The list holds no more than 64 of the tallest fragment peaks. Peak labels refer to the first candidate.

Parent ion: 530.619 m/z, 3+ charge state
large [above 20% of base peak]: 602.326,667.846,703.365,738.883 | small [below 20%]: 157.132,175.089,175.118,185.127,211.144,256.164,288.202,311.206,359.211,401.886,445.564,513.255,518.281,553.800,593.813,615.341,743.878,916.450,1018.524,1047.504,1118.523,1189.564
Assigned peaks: {"y12++": 703.365, "y10++": 602.326, "y13++": 738.883, "y11++": 667.846, "b2": 185.127, "b3": 256.164, "a2": 157.132, "y2": 288.202, "y10-NH3++": 593.813, "y1": 175.118, "y9++": 553.800, "y8++": 518.281, "y5": 615.341, "y11+++": 445.564, "y8-NH3": 1018.524}
Interpretation: LAAMPAYTRPTEIR
Posterior probability: 99%
Other candidates: none
Monoisotopic mass: 1588.8395 Da | Intensity explained: 92% | Backbone bonds with an ion: 9 of 13 | Neutral mass: 1588.835 Da | Order not shown by the fragments: Y7-R9, P10-E12

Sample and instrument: The study's record names Yarrowia lipolytica and Rhodotorula toruloides. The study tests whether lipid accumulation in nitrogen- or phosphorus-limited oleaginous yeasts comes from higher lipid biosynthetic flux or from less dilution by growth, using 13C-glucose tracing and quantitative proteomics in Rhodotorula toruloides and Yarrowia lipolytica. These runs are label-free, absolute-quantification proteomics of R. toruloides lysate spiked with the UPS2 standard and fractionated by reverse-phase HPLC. Sample conditions: strain: IFO0880; material: cells; method: label-free data-dependent acquisition, Orbitrap Fusion Lumos. Digestion of the proteins employed trypsin. Fragmented by HCD.